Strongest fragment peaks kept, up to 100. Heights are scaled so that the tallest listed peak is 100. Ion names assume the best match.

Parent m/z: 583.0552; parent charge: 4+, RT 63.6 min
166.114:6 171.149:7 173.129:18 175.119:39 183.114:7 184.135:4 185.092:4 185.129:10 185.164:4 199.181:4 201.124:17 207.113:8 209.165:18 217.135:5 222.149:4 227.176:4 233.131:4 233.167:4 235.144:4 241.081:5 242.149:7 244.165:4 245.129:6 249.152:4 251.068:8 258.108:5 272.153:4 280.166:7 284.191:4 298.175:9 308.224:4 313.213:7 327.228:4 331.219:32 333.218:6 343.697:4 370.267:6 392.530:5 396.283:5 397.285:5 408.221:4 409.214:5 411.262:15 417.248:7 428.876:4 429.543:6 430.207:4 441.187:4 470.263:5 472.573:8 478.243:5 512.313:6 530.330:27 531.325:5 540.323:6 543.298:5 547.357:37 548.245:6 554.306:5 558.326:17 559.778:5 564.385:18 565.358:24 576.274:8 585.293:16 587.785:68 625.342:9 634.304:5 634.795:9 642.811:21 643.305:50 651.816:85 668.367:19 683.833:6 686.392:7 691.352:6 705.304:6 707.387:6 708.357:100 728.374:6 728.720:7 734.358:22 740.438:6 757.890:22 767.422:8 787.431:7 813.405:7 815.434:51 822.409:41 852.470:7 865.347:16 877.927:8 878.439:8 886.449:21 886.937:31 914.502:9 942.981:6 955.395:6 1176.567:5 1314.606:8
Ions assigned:
- y1 +R, 175.119
- y2 +R, 331.219
- y2++, 166.114
- y4 +PD, 543.298
- y4++, 272.153
- y6++ +HH, 409.214
- y9++ +GYH, 587.785
- y10++ +Q, 651.816
- y11++ +L, 708.357
- y11+++, 472.573
- y12++ +V, 757.890
- y13++ +E, 822.409
- y14++ +Q, 886.449
- y15++ +L, 942.981
- b2 +FP, 245.129
- b5 +SLL, 558.326
- b6 +Q, 686.392
- b7 +E, 815.434
- b8 +V, 914.502
- y10-H2O++, 642.811
- y10-NH3++, 643.305
- y13-H2O++, 813.405
- y14-NH3++, 877.927
- b5-H2O, 540.323
- b6-H2O, 668.367
- a2, 217.135
- a5, 530.330
- a7, 787.431
- int. SL-CO, 173.129
- int. SL-H2O, 183.114
- int. PS, 185.092
- int. LL-CO, 199.181
- int. SL, 201.124
- int. LL, 227.176
- int. LQ, 242.149
- int. QE, 258.108
- int. PSL-H2O, 280.166
- int. PSL, 298.175
- int. PSLL, 411.262
- int. LQEV, 470.263
Likeliest peptide: FPSLLQEVLQGYHHHPDRR
Match probability: 99%
Modifications: none
Chemical formula: C105H157N33O28
Explained intensity: 62%
Cleavages seen: 12 of 18
Taxon: Homo sapiens
Order taken from the database: F1-P2, S3-L4, G11-H13, P16-D17

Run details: Derived from Homo sapiens. Sample conditions: strain: U2OS; treatment: hydroxyurea; time: 24 h; extract: His10-SUMO-2 conjugate purification (denaturing). Protein cleavage by trypsin. How were the ions fragmented? By HCD.